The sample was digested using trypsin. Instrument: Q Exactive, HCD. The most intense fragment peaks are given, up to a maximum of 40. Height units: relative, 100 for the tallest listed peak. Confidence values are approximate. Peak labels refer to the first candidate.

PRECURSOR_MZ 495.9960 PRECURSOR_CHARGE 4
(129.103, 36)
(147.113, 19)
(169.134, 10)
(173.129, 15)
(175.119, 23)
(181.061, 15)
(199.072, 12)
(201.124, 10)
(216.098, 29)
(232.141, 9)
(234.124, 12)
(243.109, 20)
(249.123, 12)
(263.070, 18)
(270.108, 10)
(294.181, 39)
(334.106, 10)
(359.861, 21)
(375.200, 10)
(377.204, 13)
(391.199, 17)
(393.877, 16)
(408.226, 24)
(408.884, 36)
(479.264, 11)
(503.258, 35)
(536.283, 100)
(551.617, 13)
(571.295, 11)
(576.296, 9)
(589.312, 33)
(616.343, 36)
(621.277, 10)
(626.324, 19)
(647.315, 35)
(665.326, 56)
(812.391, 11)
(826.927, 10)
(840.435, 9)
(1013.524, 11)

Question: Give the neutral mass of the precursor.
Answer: Taking the proton mass 1.00728 off the m/z and then multiplying by 4 gives 1979.955 Da.

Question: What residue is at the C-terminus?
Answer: Residue: lysine (K).

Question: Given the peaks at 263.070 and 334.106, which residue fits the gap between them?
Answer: The gap equals 71.036 and corresponds to alanine (A), which has a residue mass of 71.037.

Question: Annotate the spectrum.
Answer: 536.283 = y5, 665.326 = y6, 294.181 = y2, 129.103 = y1-H2O, 647.315 = y6-H2O, 408.226 = y3, 243.109 = internal-GAN, 147.113 = y1, 263.070 = b2, 391.199 = y3-NH3, 173.129 = internal-IS-CO, 199.072 = b2-CH4SO, 479.264 = y4, 812.391 = y7, 270.108 = b3-CH4SO, 201.124 = internal-IS, 334.106 = b3

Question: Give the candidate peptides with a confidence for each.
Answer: M[Oxidation]DAQEHKISLFEGANFK (prob. 99%)